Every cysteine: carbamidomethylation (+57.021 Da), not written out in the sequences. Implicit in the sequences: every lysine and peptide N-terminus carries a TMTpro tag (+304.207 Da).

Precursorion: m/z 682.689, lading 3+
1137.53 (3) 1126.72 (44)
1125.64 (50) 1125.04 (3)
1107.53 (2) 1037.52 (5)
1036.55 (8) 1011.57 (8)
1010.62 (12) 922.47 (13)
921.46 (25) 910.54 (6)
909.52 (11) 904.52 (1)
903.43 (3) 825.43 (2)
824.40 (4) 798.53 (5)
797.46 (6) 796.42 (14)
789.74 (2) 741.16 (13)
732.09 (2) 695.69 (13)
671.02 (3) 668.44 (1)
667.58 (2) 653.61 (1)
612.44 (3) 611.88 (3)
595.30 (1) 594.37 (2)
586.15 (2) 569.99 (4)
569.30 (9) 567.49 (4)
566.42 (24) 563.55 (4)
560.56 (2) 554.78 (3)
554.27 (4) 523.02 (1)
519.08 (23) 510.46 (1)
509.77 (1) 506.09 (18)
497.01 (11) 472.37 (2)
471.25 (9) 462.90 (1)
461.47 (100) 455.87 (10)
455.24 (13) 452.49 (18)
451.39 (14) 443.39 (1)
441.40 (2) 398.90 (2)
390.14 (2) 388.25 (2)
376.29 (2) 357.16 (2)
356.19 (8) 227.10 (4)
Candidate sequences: {"AFASDITDPEEDK": "confident, 99%"}
Calculated mass: 2045.0450 Da
Bonds covered: 9 of 12
Protein: S-arrestin (Sag, P20443)
Order taken from the database: F2-A3, S4-D5
Fragment assignments: y5 2+ (461.47) | b8 (1125.64) | b8 isotope (1126.72) | y5 (921.46) | y2 (566.42) | y6 2+ (519.08) | b7 2+ (506.09) | y1 (451.39) | b5 (796.42) | b11 2+ (741.16) | y5 isotope (922.47) | b6 2+ (455.24) | b7 (1010.62) | b6 (909.52) | b7-H2O 2+ (497.01) | y7 2+ (569.30) | b7 isotope (1011.57) | y6 (1036.55) | b6 isotope (910.54) | b5 isotope (797.46) | y6 isotope (1037.52) | y2 isotope (567.49) | y4 (824.40) | b8 2+ (563.55) | b9 2+ (611.88) | y7 (1137.53) | b3 (594.37) | b11-H2O 2+ (732.09) | b10-H2O 2+ (667.58) | b1 (376.29) | y4 isotope (825.43) | b3 isotope (595.30)

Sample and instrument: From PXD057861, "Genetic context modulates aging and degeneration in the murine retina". Derived from Mus musculus. Conditions of this sample: material: retina; mixed conditions: nine mouse strains at 4, 12 and 18 months, both sexes, plus pooled carrier channel. For digestion, trypsin was used. Measured on Orbitrap Eclipse (CID). Fragment tolerance: 0.5 m/z.